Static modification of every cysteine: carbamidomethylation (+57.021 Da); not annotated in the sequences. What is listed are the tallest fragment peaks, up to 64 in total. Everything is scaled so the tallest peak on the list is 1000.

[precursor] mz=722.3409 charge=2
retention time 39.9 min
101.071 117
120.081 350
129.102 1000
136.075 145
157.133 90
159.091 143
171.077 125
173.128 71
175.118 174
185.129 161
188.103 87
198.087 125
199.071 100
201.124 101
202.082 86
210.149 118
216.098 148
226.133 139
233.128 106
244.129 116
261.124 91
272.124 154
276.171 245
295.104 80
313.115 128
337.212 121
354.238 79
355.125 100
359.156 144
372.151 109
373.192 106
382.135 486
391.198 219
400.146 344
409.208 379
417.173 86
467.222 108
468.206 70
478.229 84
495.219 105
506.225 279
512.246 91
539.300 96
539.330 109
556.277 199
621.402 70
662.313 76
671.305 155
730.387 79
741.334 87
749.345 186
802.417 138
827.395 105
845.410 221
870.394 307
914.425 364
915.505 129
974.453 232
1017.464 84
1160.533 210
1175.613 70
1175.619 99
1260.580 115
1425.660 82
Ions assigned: a1+ 101.071, imm. F 120.081, a2+ 188.103, b2-H2O+ 198.087, b2-NH3+ 199.071, b2+ 216.098, SGV internal 244.129, GVD internal 272.124, b3-NH3+ 313.115, SGVD internal 359.156, y3-H2O+ 391.198, b4-NH3+ 400.146, y3+ 409.208, b4+ 417.173, DFKD internal 506.225, b5-H2O+ 512.246, y4+ 556.277, y5+ 671.305, y7+ 827.395, b9-H2O+ 870.394, y8+ 914.425, b10-H2O+ 1017.464, b12-H2O+ 1260.580
Putative peptide: QSNSISGVDFKDF [99%]
Modified residues: none
Elemental formula: C63H94N16O23
Monoisotopic mass: 1442.6678 Da
Cleavages seen: 7 of 12
From protein: Single-stranded DNA-binding protein (LOC112274276, A9T9Z2)
Neutral mass: 1442.667 Da
Residues whose order the peaks leave open: Q1-S2, N3-S4, G7-V8, K11-F13

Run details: The study examines the role of acylamino acid-releasing enzymes (AARE), proteases acting on oxidized proteins, in plant ageing in the moss Physcomitrella and in Arabidopsis. Proteomics here covers immunoprecipitations of Citrine-tagged PpAARE isoforms from Physcomitrella protonema to identify the tagged protein and its interaction partners, including other AARE isoforms. The sample: organism: Physcomitrella patens. The peptides come from proteins digested with trypsin. Recorded on Q Exactive.